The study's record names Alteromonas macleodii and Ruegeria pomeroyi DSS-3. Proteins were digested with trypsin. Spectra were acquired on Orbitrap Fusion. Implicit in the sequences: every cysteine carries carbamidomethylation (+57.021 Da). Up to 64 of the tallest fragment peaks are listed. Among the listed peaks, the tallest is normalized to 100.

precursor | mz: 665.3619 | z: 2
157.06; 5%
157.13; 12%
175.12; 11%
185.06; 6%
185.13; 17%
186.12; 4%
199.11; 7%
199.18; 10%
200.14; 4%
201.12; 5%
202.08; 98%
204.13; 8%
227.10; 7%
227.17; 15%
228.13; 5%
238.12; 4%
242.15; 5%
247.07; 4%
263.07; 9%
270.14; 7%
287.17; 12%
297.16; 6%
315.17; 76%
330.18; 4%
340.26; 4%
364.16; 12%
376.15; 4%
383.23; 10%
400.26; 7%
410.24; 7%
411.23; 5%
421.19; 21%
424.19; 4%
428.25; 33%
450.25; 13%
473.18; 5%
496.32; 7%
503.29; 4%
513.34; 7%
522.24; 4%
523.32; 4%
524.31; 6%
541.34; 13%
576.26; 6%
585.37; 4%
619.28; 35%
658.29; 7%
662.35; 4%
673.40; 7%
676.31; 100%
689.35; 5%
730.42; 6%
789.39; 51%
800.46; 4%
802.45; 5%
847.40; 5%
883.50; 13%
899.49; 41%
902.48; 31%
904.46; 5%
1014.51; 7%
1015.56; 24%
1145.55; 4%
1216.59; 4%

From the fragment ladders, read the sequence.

The precursor sits at m/z 665.3619 with charge 2+, so the neutral mass is 1328.709 Da.

The y ladder begins at 19.018 (water plus a proton) and is read from the C-terminus:
y2 204.13: +185.11 = a gap that could be G + K
y3 364.16: +160.03 = C(+57.02)
y4 421.19: +57.03 = G
y5 522.24: +101.05 = T
y6 619.28: +97.04 = P
y7 676.31: +57.03 = G
y8 789.39: +113.08 = L/I
y9 902.48: +113.09 = L/I
y10 1015.56: +113.08 = L/I
Interval from the last y ion to the full peptide (MH+): 314.16 = a gap that could be K + W, or Q + W

In the b series, reading runs from the N-terminus and begins at a proton (1.007):
b2 202.08: +201.07 = a gap that could be N + S
b3 315.17: +113.09 = L/I
b4 428.25: +113.08 = L/I
b5 541.34: +113.09 = L/I

Putting the steps together: {201.07}LLLLGPTGC{185.11}. This is not a full sequence. I and L are not distinguished.

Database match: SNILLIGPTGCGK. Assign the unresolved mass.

- SN: calculated 201.075, observed 201.07
- GK: calculated 185.116, observed 185.11
Total: 1328.712 Da calculated, 1328.709 Da from the precursor.

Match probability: 0.99
Labelled peaks:
ion	m/z
b2-17	185.06
y2-18	186.12
int PT	199.11
int IL-28	199.18
int NI-28	200.14
b2	202.08
y2	204.13
int IL	227.17
int NI	228.13
a3	287.17
b3-18	297.16
b3	315.17
int ILL	340.26
y3	364.16
a4	400.26
b4-18	410.24
b4-17	411.23
y4	421.19
b4	428.25
int PTGCG	473.18
a5	513.34
y5	522.24
b5-18	523.32
b5-17	524.31
b5	541.34
y6	619.28
y7-18	658.29
y7	676.31
y8	789.39
y9	902.48
y10	1015.56
Probable second peptide in the scan: IAMDPEGIQLSR (2+), giving y1 175.12, b2 185.13, y4 503.29, y6 673.40, y8 899.49, y10 1145.55, y11 1216.59